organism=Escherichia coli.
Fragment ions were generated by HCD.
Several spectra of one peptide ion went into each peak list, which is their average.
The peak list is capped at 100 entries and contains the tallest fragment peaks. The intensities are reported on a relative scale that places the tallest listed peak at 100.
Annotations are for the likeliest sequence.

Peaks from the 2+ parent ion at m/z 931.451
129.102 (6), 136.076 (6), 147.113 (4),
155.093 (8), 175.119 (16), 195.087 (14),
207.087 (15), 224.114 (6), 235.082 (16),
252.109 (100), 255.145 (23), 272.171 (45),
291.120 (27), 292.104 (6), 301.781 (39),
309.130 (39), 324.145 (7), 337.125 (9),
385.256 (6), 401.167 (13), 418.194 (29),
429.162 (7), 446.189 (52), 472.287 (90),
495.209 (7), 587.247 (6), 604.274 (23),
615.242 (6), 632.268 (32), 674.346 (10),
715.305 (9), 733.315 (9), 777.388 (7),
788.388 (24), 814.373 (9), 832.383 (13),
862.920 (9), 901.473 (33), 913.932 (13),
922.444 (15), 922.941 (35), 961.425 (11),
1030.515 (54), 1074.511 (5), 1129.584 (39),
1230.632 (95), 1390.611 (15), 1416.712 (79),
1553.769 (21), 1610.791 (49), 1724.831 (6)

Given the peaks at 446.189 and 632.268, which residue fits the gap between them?
The distance between the peaks is 186.079, which fits the residue mass of tryptophan (W), 186.079.

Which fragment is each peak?
175.12 -> y1, 195.09 -> int. GH, 224.11 -> a2, 235.08 -> b2-NH3, 252.11 -> b2, 255.15 -> y2-NH3, 272.17 -> y2, 291.12 -> b3-H2O, 292.10 -> b3-NH3, 309.13 -> b3, 324.15 -> int. HW, 385.26 -> y3, 418.19 -> a4, 429.16 -> b4-NH3, 446.19 -> b4, 472.29 -> y4, 495.21 -> int. NGHW, 604.27 -> a5, 615.24 -> b5-NH3, 632.27 -> b5, 674.35 -> y6, 715.31 -> b6-H2O, 733.32 -> b6, 777.39 -> y13^2, 788.39 -> y7, 814.37 -> b7-H2O, 832.38 -> b7, 862.92 -> y15^2, 901.47 -> y8, 922.44 -> prec-H2O^2, 922.94 -> prec-NH3^2, 961.43 -> b8, 1030.52 -> y9, 1074.51 -> b9, 1129.58 -> y10, 1230.63 -> y11, 1390.61 -> b12, 1416.71 -> y12, 1553.77 -> y13, 1610.79 -> y14, 1724.83 -> y15

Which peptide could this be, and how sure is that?
HNGHWTVELNSDSIPR - very strong, 99%

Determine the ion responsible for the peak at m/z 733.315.
The signal at m/z 733.315 is annotated b6: the first 6 residues (HNGHWT), charge 1+.